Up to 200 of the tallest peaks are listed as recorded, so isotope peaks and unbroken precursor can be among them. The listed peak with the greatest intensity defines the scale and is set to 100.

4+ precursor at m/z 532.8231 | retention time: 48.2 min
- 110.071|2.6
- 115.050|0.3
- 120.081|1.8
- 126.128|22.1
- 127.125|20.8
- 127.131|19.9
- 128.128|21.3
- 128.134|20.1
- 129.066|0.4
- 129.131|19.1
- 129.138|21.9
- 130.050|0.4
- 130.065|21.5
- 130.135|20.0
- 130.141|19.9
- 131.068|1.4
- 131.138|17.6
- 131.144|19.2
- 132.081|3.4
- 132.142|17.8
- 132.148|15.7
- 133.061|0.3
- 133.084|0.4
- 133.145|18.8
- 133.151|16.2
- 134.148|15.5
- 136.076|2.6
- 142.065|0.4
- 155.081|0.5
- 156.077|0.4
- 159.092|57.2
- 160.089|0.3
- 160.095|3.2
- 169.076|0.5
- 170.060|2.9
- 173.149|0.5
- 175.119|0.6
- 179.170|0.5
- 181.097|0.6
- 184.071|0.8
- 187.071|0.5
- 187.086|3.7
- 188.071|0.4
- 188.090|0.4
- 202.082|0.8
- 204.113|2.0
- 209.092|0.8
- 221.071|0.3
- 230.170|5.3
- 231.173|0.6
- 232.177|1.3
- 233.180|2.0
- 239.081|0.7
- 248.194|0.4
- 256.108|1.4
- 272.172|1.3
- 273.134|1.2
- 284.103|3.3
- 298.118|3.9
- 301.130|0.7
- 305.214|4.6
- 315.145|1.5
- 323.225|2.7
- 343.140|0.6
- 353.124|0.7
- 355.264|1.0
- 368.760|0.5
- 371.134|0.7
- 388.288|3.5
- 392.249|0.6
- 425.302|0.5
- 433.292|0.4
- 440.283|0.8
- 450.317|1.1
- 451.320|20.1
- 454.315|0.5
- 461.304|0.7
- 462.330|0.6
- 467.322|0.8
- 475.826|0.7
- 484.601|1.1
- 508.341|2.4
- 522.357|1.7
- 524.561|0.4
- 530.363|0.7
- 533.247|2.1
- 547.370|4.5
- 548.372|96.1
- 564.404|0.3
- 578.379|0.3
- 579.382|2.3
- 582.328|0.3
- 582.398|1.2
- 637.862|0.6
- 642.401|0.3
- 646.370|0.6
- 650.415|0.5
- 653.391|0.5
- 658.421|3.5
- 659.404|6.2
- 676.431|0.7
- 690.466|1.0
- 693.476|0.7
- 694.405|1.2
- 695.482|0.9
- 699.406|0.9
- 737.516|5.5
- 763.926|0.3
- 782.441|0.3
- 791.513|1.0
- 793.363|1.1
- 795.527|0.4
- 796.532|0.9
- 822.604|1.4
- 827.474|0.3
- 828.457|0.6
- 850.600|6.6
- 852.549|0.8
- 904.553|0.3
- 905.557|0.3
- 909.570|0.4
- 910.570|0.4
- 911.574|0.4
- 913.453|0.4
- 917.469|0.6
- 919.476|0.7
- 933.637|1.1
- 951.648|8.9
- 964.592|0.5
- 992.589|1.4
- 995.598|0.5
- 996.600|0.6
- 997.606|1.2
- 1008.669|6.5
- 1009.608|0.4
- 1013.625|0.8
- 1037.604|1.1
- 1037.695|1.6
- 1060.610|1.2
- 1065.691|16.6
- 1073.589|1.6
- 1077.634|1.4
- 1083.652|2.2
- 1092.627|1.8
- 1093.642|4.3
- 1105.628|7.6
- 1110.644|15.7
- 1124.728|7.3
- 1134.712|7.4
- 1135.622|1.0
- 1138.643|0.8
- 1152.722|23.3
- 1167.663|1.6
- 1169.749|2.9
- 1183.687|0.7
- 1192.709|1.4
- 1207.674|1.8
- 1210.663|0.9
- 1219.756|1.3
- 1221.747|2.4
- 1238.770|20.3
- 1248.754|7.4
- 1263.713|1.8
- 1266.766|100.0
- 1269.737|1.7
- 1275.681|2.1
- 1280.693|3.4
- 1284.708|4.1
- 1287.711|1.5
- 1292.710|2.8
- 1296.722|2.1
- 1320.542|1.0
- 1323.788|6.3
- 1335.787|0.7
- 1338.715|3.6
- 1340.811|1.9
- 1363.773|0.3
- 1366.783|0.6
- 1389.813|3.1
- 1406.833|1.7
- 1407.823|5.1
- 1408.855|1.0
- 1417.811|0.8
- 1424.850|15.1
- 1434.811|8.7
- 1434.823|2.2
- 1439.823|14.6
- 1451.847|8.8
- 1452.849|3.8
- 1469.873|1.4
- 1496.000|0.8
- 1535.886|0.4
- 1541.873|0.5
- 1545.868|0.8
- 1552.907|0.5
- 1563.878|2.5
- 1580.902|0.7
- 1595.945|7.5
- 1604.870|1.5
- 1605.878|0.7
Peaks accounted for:
| m/z | ion |
|---|---|
| 451.320 | y1 +K(+304.21) |
| 548.372 | y2 +P |
| 676.431 | y3 +Q |
| 737.516 | b1 +(+304.21)-K(+304.21) |
| 850.600 | b2 +L |
| 951.648 | b3 +T |
| 1008.669 | b4 +G |
| 1065.691 | b5 +G |
| 1152.722 | b6 +S |
| 1266.766 | b7 +N |
| 1580.902 | b9 +WQ |
| 530.363 | y2-H2O |
| 658.421 | y3-H2O |
| 659.404 | y3-NH3 |
| 933.637 | b3-H2O |
| 467.322 | b3-H2O^2 |
| 1134.712 | b6-H2O |
| 1248.754 | b7-H2O |
| 1434.823 | b8-H2O |
| 1563.878 | b9-NH3 |
| 782.441 | b9-NH3^2 |
| 822.604 | a2 |
| 1037.695 | a5 |
| 1124.728 | a6 |
| 1238.770 | a7 |
| 1552.907 | a9 |
| 115.050 | int GG |
| 184.071 | int SN-H2O |
| 202.082 | int SN |
| 273.134 | int NW-CO |
| 301.130 | int NW |
| 315.145 | int WQ |
| 159.092 | imm(W) |
| 305.214 | tag ion |
| 126.128 | reporter ion |
| 127.125 | reporter ion |
| 127.131 | reporter ion |
| 128.128 | reporter ion |
| 128.134 | reporter ion |
| 129.131 | reporter ion |
| 129.138 | reporter ion |
| 130.135 | reporter ion |
| 130.141 | reporter ion |
| 131.138 | reporter ion |
| 131.144 | reporter ion |
| 132.142 | reporter ion |
| 132.148 | reporter ion |
| 133.145 | reporter ion |
| 133.151 | reporter ion |
| 134.148 | reporter ion |
| 160.095 | imm(W) isotope |
Top candidate: (+304.21)-K(+304.21)LTGGSNWQPK(+304.21)
Est. probability: 99%
Modified residues: a TMTpro tag on the N-terminus, a TMTpro tag on K1 and a TMTpro tag on K11
Monoisotopic mass: 2127.2622 Da
Cleavages seen: 10 of 10
Protein match: Phosphatidylinositol-binding clathrin assembly protein (Picalm, O55012)
Location: 559-569
Protein's organism: Rattus norvegicus
Observed mass: 2127.263 Da
Stretches of unproven order: none

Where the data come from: The sample analysed here came from Rattus norvegicus. Recorded for this sample: material: hippocampus; time: young adult (8 weeks old at start); tmt mix: ethanol gavage and water gavage rats; fraction: 21. The digest was prepared with trypsin. Analysis was carried out on Q Exactive HF.